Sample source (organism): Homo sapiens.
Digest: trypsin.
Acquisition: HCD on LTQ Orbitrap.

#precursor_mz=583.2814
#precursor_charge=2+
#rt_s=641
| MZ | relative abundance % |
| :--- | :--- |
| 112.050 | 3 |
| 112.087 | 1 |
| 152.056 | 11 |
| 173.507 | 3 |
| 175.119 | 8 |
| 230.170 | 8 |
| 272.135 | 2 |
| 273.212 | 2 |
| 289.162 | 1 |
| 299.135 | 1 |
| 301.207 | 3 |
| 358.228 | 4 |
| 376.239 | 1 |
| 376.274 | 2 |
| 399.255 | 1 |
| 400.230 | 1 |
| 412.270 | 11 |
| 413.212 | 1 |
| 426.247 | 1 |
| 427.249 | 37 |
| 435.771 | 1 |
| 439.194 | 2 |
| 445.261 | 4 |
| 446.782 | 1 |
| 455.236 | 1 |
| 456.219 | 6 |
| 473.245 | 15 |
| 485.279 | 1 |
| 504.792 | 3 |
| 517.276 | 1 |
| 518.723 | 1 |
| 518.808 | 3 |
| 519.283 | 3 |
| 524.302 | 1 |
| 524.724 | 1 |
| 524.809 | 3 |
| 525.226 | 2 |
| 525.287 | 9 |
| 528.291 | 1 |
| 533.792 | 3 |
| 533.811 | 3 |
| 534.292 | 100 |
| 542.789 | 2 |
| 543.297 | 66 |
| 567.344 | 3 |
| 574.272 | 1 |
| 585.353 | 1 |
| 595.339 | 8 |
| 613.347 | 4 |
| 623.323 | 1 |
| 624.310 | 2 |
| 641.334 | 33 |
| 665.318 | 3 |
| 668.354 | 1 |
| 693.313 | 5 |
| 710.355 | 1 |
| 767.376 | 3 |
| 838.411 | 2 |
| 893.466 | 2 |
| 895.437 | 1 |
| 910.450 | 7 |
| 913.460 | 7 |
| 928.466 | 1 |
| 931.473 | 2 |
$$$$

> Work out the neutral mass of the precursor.
It is 1164.548 Da, since (m/z − 1.00728) × 2 gives that value.

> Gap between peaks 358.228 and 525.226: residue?
The spacing comes out at 166.998. That corresponds to serine (S) with phosphorylation, residue mass 166.998.

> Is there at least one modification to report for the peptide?
Yes; a TMT 6/10/11-plex tag on the N-terminus and phosphorylation on S3.

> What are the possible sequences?
- [+229.1629]-AGS[+79.9663]PAPSNR | 99%

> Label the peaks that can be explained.
112.087 → immonium R-17
175.119 → y1
230.170 → whole tag
272.135 → y2-17
273.212 → a1
289.162 → y2
299.135 → internal PSN
301.207 → b1
358.228 → b2
427.249 → b3-98
455.236 → y4-18
456.219 → y4-17
473.245 → y4
524.302 → b4-98
525.226 → b3
534.292 → prec-98^2
574.272 → prec-18^2
595.339 → b5-98
623.323 → y6-18
624.310 → y6-17
641.334 → y6
665.318 → a5
693.313 → b5
710.355 → y7-98
767.376 → y8-98
893.466 → b8-98

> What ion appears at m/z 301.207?
m/z 301.207 represents b1, namely the first residue (A), charge 1+.

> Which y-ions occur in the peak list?
y1, y2, y4 and y6.